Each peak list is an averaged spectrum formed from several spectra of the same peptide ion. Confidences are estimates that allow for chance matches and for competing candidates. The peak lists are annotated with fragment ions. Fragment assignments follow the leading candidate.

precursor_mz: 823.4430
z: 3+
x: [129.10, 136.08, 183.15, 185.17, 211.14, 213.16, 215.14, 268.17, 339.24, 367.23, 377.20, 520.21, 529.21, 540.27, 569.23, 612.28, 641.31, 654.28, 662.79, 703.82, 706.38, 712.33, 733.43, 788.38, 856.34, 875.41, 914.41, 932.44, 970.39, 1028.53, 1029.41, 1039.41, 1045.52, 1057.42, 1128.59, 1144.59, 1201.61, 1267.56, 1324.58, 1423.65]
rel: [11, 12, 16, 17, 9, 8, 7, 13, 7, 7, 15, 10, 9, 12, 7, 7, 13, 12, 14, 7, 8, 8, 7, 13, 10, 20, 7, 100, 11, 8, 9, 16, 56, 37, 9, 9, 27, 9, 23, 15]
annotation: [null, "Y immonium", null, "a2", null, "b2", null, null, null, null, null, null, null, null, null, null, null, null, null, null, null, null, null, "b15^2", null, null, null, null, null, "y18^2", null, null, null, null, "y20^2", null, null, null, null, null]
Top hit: VLSLAAVQLHGNEDQLYIDTLR (prob. 0.60); none of these (prob. 0.40)

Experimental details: Derived from Escherichia coli. Peptides were fragmented with HCD.